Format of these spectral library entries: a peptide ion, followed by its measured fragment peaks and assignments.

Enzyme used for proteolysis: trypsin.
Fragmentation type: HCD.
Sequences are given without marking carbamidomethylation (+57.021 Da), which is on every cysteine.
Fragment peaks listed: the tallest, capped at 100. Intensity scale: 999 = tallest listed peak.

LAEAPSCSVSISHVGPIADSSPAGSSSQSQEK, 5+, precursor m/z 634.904
	1151.5759 (93)
	1133.5588 (71)
	1105.5103 (303) [y11]
	1087.5002 (50) [y11-18]
	1033.4948 (57) [b21^2]
	1024.4894 (52) [b21-18^2]
	1008.4560 (205) [y10]
	981.4785 (58)
	977.5101 (102)
	937.4210 (438) [y9]
	933.4420 (47)
	919.4131 (71) [y9-18]
	915.4281 (69) [b9]
	880.4011 (150) [y8]
	853.4337 (122) [b17^2]
	824.3945 (44)
	816.3524 (135) [b8]
	798.3419 (152) [b8-18]
	793.3679 (244) [y7]
	791.4407 (65)
	788.8763 (53)
	752.6955 (166) [y23^3]
	748.8683 (154) [b15^2 13C]
	748.3629 (140) [b15^2]
	746.6931 (57)
	741.0231 (65)
	732.3688 (55)
	729.3221 (91) [b7]
	725.3516 (44)
	706.3370 (344) [y6]
	698.3077 (71) [y14^2 13C]
	697.8041 (59) [y14^2]
	689.3260 (46)
	683.3309 (111)
	661.3363 (43)
	651.3291 (62)
	638.3154 (76)
	631.9050 (57)
	631.7065 (57)
	631.3044 (76) [parent-18^5]
	628.3000 (53)
	627.9014 (49)
	619.3080 (149) [y5]
	602.2846 (56)
	596.7761 (131) [y12^2]
	581.3031 (56)
	576.7883 (44)
	569.2939 (62) [b6]
	556.2673 (53)
	553.2592 (999) [y11^2]
	544.2551 (143) [y11-18^2]
	536.2489 (45)
	535.2496 (43)
	531.9301 (50)
	524.2831 (91)
	501.7293 (49)
	491.2456 (280) [y4]
	489.2548 (60)
	482.2604 (52) [b5]
	469.2140 (99) [y9^2]
	458.2144 (62)
	449.2108 (113)
	425.2141 (51) [int(SISH)]
	414.1459 (44)
	397.1866 (69) [y7^2]
	388.1837 (53) [y7-18^2]
	385.2083 (322) [b4]
	382.1711 (46)
	363.1768 (120)
	356.1595 (97)
	354.1721 (116)
	341.1453 (43)
	339.6831 (51)
	327.1115 (52)
	314.1717 (261) [b3]
	313.1504 (63) [int(SPAG)]
	310.6563 (82)
	285.1515 (48)
	276.1554 (93) [y2]
	272.1241 (85) [int(AEA)]
	258.1450 (56) [y2-18]
	256.1298 (78) [int(APS)]
	256.0924 (70)
	227.7537 (184)
	227.7377 (918)
	226.1189 (125) [int(PAG)]
	225.0981 (46) [int(SH)]
	216.0979 (125) [int(SQ)]
	201.0870 (138) [int(AE)]
	187.1084 (61) [int(SV)]
	187.0715 (56) [int(AD)]
	185.1285 (460) [b2]
	185.0922 (80) [int(PS)]
	183.1493 (80)
	173.1284 (73)
	169.0971 (163) [int(AP)]
	159.1131 (79) [int(SV-28)]
	157.1336 (297) [a2]
	157.0975 (59) [int(VG)]
	157.0610 (56)
Assignment confidence: near certain, 99%

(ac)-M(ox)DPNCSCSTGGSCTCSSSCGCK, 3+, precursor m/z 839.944
	1864.8036 (34)
	1703.7324 (34)
	1701.7548 (70)
	1539.7208 (53)
	1499.6931 (40)
	1498.6899 (34)
	1407.4618 (38) [y13]
	1336.6194 (81)
	1164.8887 (72) [y21^2]
	1161.5146 (31)
	1107.3799 (91) [y20^2]
	1046.3656 (59) [y9]
	1024.4808 (33)
	953.9268 (33)
	947.3091 (32)
	945.3187 (91) [y8]
	871.8948 (33)
	866.0644 (29)
	798.2772 (39) [y15^2]
	791.4481 (76)
	785.2921 (84) [y7]
	777.2632 (34)
	773.3679 (32)
	770.3488 (44)
	704.2553 (30)
	698.2574 (41) [y6]
	680.5518 (35)
	616.9036 (24)
	611.2313 (67) [y5]
	603.7014 (36) [y10^2]
	528.1874 (27)
	524.1938 (58) [y4]
	455.5196 (29)
	372.1337 (31) [int(PNC)]
	366.1387 (290)
	364.1663 (69) [y3]
	325.1133 (61)
	307.0781 (33)
	305.0801 (112) [b2]
	292.1021 (83)
	290.4646 (25)
	274.0915 (209)
	240.7738 (29)
	227.7420 (999)
	223.4704 (27)
	215.0548 (31)
	212.1029 (38)
	204.0864 (935)
	204.0741 (41)
	190.0530 (343) [b1]
	186.0759 (293)
	179.0343 (33)
	172.1888 (26)
	168.0653 (225)
	167.1570 (28)
	167.0338 (60)
	163.0600 (86)
	156.1371 (26)
Assignment confidence: near certain, 99%